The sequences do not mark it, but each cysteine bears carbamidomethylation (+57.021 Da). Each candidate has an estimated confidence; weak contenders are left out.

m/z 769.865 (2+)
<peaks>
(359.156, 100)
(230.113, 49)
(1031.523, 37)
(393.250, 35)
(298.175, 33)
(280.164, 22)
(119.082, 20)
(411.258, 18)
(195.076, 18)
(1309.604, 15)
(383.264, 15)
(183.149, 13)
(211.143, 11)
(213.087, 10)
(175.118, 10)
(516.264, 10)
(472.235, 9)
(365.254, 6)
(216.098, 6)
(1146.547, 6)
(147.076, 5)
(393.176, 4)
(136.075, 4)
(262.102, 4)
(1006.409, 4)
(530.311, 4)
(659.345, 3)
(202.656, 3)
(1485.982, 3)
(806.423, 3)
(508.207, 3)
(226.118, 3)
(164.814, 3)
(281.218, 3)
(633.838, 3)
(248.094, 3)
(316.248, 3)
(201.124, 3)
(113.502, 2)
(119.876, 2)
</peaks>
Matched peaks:
y1	175.118
y4	530.311
y5	659.345
y6	806.423
y8	1031.523
y8 2+	516.264
y9	1146.547
y10	1309.604
b2	230.113
b3	393.176
b4	508.207
b2-NH3	213.087
Y immonium	136.075
ID: TQYDPQFENLQR, probability 99%
Share of listed intensity explained: 31% | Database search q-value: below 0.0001 | Order not shown by the fragments: T1-Q2, P5-Q6, N9-Q11

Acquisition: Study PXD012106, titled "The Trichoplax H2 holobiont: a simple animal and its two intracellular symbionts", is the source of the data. The sample analysed here came from Trichoplax sp. H2. Recorded for this sample: material: whole animals. Digestion: trypsin. Instrument: Q Exactive, HCD.